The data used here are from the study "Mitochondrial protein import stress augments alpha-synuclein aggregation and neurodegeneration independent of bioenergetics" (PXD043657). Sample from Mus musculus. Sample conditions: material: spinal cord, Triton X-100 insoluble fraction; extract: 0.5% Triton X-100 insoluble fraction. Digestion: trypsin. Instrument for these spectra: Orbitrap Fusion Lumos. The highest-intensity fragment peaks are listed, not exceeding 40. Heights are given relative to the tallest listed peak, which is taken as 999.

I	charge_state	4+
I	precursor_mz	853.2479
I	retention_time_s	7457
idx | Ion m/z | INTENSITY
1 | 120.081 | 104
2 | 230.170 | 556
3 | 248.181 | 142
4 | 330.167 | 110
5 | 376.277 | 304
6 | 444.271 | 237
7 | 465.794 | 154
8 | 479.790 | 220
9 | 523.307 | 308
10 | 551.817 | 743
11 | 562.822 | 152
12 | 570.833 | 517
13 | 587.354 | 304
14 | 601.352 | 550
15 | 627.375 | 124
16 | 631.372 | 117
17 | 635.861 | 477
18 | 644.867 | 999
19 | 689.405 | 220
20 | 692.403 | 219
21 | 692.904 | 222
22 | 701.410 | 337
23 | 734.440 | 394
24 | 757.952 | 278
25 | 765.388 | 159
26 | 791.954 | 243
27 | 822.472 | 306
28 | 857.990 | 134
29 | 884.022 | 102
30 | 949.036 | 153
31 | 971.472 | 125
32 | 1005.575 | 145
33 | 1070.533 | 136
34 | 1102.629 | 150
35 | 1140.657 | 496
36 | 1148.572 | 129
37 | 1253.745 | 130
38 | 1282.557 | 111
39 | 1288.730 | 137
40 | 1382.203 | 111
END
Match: (tmt)-K(tmt)EGNASGVSLLEALDTILPPTRPTDK(tmt)
Probability: 0.99
PTMs: a TMT 6/10/11-plex tag on the N-terminus, a TMT 6/10/11-plex tag on K1 and a TMT 6/10/11-plex tag on K26 | Formula: C142[13C]12H260N35[15N]3O47 | Theoretical neutral mass: 3408.9437 Da | Explained intensity: 81%
Fragment annotation: y1 +K(tmt) = 376.277, y4 +PTD = 689.405, y8 = 1140.657, y8++ = 570.833, y9 +L = 1253.745, y9++ = 627.375, y11++ +TI = 734.440, y12++ +D = 791.954, y14++ +AL = 884.022, b4++ = 444.271, b5++ +A = 479.790, b6++ +S = 523.307, b7 +G = 1102.629, b7++ = 551.817, b8++ +V = 601.352, b9 +S = 1288.730, b9++ = 644.867, b10++ +L = 701.410, b11++ +L = 757.952, b12++ +E = 822.472, b13++ +A = 857.990, b9-H2O++ = 635.861, b10-H2O++ = 692.403, int LDT = 330.167, intact tag = 230.170, b10-H2O++ iso1 = 692.904